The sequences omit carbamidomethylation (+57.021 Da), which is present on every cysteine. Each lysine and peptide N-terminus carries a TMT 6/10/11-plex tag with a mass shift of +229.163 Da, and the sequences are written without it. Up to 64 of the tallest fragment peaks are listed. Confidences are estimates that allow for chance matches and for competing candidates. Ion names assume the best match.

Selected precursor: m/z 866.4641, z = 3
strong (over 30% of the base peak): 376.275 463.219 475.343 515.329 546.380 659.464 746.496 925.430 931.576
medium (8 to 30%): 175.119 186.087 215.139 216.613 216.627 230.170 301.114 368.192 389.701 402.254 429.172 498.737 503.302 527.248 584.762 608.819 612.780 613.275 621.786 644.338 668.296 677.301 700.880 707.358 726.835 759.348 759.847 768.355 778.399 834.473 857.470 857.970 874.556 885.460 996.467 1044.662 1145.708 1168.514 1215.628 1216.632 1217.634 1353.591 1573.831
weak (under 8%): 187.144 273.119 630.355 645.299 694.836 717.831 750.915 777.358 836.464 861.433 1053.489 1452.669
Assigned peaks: 376.275 -> y1 +K, 475.343 -> y2 +V, 546.380 -> y3 +A, 659.464 -> y4 +I, 746.496 -> y5 +S, 874.556 -> y6 +Q, 931.576 -> y7 +G, 1044.662 -> y8 +L, 1145.708 -> y9 +T, 402.254 -> b2 +TA, 503.302 -> b3 +T, 707.358 -> b5 +GM(ox), 778.399 -> b6 +A, 925.430 -> b7 +M(ox), 996.467 -> b8 +A, 1053.489 -> b9 +G, 1168.514 -> b10 +D, 1353.591 -> b12 +GQ, 1452.669 -> b13 +V, 861.433 -> b7-CH4SO, 186.087 -> GQ internal, 187.144 -> TL-CO internal, 215.139 -> TL internal, 273.119 -> GQS internal, 301.114 -> DGQ internal, 230.170 -> whole tag
Call: TATGM(ox)AM(ox)AGDGQVTLGQSIAVK
Estimated probability: 0.99
Alternatives: none in contention
PTMs: oxidation on M5 and oxidation on M7 | Calculated monoisotopic mass: 2596.3606 Da | Species: Oceanidesulfovibrio marinus

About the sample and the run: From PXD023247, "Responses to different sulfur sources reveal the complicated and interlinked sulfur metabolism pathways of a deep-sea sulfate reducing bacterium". The sample was sourced from Oceanidesulfovibrio marinus. The sample: run type: fraction series; strain: CS1; material: cells. Proteins were subjected to digestion with trypsin. Fragmentation: HCD; instrument: Q Exactive Plus.